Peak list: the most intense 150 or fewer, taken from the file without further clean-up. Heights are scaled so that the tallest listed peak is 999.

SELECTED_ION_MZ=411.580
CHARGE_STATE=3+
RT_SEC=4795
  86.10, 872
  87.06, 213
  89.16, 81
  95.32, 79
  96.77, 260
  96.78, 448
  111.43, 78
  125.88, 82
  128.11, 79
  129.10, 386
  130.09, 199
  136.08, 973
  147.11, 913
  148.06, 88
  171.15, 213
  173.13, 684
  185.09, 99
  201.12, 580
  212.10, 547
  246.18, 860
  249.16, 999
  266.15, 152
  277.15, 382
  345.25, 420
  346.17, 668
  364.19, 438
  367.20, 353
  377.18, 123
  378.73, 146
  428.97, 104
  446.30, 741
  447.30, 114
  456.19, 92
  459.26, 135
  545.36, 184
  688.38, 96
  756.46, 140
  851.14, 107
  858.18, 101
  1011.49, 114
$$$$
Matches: {"LYSLPNVTVVK": "99%"}
Mods: none
Calculated monoisotopic mass: 1231.7176 Da
Cleavages seen: 8 of 10
Source protein: NADH dehydrogenase (ahpF, P42974)
Species: Bacillus subtilis
Neutral mass: 1231.718 Da
Order not shown by the fragments: L1-Y2, P5-N6
Peak identities: 86.10 = immonium L/I, 87.06 = immonium N, 129.10 = y1-H2O, 130.09 = y1-NH3, 136.08 = immonium Y, 147.11 = y1, 173.13 = y3 2+, 201.12 = int SL, 212.10 = int PN, 246.18 = y2, 249.16 = a2, 277.15 = b2, 345.25 = y3, 346.17 = b3-H2O, 364.19 = b3, 378.73 = y7 2+, 446.30 = y4, 447.30 = y4 M+1, 459.26 = b4-H2O, 545.36 = y5, 756.46 = y7

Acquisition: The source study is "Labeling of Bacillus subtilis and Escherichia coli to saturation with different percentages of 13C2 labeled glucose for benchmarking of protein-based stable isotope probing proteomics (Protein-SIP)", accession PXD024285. The study covers Escherichia coli and Bacillus subtilis subsp. subtilis 6051-HGW. The sample: strain: ATCC 6051; material: cells; medium: Bacillus minimal medium with glucose; treatment: glucose-2-13C labeling; dose: 0% 13C2 glucose (natural abundance). Digestion was done with trypsin. The fragmentation method was HCD, and the measurements were made on Q Exactive Plus.